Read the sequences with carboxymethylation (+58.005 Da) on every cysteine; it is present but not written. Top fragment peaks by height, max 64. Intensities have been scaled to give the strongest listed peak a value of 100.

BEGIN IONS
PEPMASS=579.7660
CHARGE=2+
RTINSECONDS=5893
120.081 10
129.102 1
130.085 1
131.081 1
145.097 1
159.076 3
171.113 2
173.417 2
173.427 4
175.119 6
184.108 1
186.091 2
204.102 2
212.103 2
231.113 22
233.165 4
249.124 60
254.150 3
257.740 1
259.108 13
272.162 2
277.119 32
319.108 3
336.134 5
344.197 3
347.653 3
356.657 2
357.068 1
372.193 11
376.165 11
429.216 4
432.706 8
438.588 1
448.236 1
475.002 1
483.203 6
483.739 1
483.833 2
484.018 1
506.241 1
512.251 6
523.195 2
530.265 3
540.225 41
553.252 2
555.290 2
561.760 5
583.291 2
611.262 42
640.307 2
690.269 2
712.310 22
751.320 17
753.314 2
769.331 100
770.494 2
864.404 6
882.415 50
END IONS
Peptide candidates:
1. EFLGTAGFCR | high, 99%
PTMs: only the fixed ones; Error: -0.1 ppm; Matched intensity: 85%; Backbone bonds with an ion: 8 of 9; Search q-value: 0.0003; Order taken from the database: E1-F2
Marked peaks: 769.33 -> y7 | 249.12 -> a2 | 882.42 -> y8 | 611.26 -> y5 | 540.23 -> y4 | 277.12 -> b2 | 712.31 -> y6 | 751.32 -> y7-H2O | 259.11 -> b2-H2O | 376.17 -> y7-H2O++ | 372.19 -> b3-H2O | 120.08 -> imm F | 432.71 -> y8-H2O++ | 175.12 -> y1 | 864.40 -> y8-H2O | 483.20 -> y3 | 336.13 -> y2 | 429.22 -> b4-H2O | 319.11 -> y2-NH3 | 159.08 -> GT internal | 530.27 -> b5-H2O | 347.65 -> y6-H2O++ | 254.15 -> LGT-H2O internal | 272.16 -> LGT internal | 356.66 -> y6++ | 523.20 -> y4-NH3 | 171.11 -> LG internal | 506.24 -> y9-H2O++ | 131.08 -> GT-CO internal

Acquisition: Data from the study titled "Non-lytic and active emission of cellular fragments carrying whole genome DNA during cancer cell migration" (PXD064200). The sample comes from Mus musculus. EV proteins from 200 ml conditioned medium; 20 µg in-gel stacking, DTT reduction, alkylation, trypsin; C18 nanoLC 3 h gradient; Orbitrap Fusion DDA, MS1 120k, HCD 15k, top speed. The proteins underwent trypsin digestion. MS instrument: Orbitrap Fusion.